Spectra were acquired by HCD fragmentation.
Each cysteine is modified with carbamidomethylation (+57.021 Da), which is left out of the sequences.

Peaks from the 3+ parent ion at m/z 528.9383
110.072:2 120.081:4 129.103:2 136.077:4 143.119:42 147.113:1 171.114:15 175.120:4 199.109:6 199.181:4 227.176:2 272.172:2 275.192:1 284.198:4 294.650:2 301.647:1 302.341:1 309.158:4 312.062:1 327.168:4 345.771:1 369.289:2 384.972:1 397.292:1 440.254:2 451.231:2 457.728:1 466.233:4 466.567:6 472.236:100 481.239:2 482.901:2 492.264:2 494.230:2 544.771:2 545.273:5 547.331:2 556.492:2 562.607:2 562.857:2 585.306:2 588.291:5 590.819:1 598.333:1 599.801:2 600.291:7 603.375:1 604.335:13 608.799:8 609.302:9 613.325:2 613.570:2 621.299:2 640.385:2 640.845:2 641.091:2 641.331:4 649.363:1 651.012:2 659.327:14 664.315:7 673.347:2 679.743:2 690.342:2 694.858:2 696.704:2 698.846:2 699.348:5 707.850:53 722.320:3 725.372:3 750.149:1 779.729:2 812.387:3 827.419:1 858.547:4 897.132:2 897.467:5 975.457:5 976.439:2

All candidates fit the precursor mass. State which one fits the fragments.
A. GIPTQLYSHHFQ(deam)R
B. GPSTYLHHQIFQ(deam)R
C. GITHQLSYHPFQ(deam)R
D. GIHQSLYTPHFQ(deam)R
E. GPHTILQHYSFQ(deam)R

Choose A, GIPTQLYSHHFQ(deam)R. Matching the b and y ions to the spectrum gives 12 for A, 3 for B, 5 for C, 7 for D and 3 for E.

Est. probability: 0.99
Matched peaks: 472.24 -> y11³⁺; 707.85 -> y11²⁺; 143.12 -> a2; 171.11 -> b2; 659.33 -> y10²⁺; 609.30 -> y9²⁺+i; 608.80 -> y9²⁺; 600.29 -> y9-NH3²⁺; 199.11 -> PT internal; 588.29 -> y4; 699.35 -> y11-NH3²⁺; 975.46 -> y7; 641.33 -> b11²⁺; 327.17 -> PTQ internal; 309.16 -> PTQ-H2O internal; 136.08 -> Imm-Y; 175.12 -> y1; 120.08 -> Imm-F; 812.39 -> y6; 599.80 -> y9-H2O²⁺; 110.07 -> Imm-H; 294.65 -> y4²⁺; 544.77 -> y8²⁺; 698.85 -> y11-H2O²⁺; 440.25 -> IPTQ internal; 451.23 -> y3